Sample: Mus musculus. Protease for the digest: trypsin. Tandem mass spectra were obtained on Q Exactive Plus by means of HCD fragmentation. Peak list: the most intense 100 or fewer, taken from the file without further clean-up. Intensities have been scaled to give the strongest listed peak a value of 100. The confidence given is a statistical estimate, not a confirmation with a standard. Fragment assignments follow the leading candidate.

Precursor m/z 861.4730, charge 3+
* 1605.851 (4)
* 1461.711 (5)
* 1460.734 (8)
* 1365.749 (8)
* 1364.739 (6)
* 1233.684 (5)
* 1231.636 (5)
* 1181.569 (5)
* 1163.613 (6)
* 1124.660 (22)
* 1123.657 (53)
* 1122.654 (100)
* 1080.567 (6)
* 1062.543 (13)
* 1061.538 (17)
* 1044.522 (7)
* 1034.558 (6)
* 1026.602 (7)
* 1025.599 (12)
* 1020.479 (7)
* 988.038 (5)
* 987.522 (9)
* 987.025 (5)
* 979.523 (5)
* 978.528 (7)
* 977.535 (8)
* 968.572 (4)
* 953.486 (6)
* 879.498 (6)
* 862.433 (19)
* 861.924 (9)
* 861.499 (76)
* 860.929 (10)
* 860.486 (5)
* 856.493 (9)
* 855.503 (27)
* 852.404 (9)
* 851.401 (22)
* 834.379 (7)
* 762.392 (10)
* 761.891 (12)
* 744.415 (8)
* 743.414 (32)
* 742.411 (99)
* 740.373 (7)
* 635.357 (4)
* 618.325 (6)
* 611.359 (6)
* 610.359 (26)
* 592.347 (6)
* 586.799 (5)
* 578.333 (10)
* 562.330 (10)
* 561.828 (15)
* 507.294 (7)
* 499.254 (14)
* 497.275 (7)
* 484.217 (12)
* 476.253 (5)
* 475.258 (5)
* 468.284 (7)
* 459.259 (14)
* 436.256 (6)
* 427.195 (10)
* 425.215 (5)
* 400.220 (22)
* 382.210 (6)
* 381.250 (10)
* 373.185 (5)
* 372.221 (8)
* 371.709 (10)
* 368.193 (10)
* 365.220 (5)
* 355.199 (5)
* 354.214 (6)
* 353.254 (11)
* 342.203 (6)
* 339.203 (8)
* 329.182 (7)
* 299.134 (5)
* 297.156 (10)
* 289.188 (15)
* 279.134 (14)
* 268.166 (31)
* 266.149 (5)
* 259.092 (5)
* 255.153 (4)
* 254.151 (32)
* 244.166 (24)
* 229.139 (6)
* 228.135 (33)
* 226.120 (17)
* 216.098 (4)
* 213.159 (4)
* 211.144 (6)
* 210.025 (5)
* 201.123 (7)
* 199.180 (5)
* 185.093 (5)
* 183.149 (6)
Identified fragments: 183.15 -> internal-PL-28; 185.09 -> internal-PS; 201.12 -> internal-TV; 211.14 -> internal-PL; 216.10 -> internal-SQ; 226.12 -> internal-QP; 228.14 -> internal-VQ; 229.14 -> internal-VQ iso1; 244.17 -> y2; 254.15 -> b3-18; 255.15 -> b3-18 iso1; 268.17 -> internal-PGL; 297.16 -> internal-PQA; 299.13 -> internal-PSN; 329.18 -> internal-TVQ; 339.20 -> internal-QPL; 354.21 -> y3-18; 355.20 -> y3-17; 368.19 -> internal-PQAA; 371.71 -> y7^2+; 372.22 -> y3; 381.25 -> internal-PGLL; 382.21 -> b4-18; 400.22 -> b4; 425.22 -> internal-PQAAG; 427.20 -> internal-PSNQ; 436.26 -> internal-QPLP; 459.26 -> y4; 497.28 -> b5; 499.25 -> internal-PSVSQ; 507.29 -> internal-PLPQA; 561.83 -> y11^2+; 562.33 -> y11^2+ iso1; 578.33 -> internal-PLPQAA; 592.35 -> b6-18; 610.36 -> b6; 611.36 -> b6 iso1; 742.41 -> y7; 743.41 -> y7 iso1; 744.42 -> y7 iso2; 855.50 -> y8; 968.57 -> y9; 977.54 -> b10; 987.03 -> y20^2+; 987.52 -> y20^2+ iso1; 1025.60 -> y10; 1026.60 -> y10 iso1; 1034.56 -> b11; 1122.65 -> y11; 1123.66 -> y11 iso1; 1124.66 -> y11 iso2; 1233.68 -> y12-17; 1364.74 -> y13; 1365.75 -> y13 iso1; 1460.73 -> b15; 1605.85 -> y16
ID: ATVQPLPQAAGPSNQPGLLPSVSQPK
Confidence: 0.99
PTMs: none
Elemental formula: C114H188N32O36
Precursor error: +4.2 ppm
Cleavages seen: 14 of 25
Protein match: AP2-associated protein kinase 1 (Aak1, Q3UHJ0)
Species: Mus musculus
Measured neutral mass: 2581.397 Da
Order not shown by the fragments: A1-Q4, P7-A10, P12-S13, N14-Q15, P20-V22, P25-K26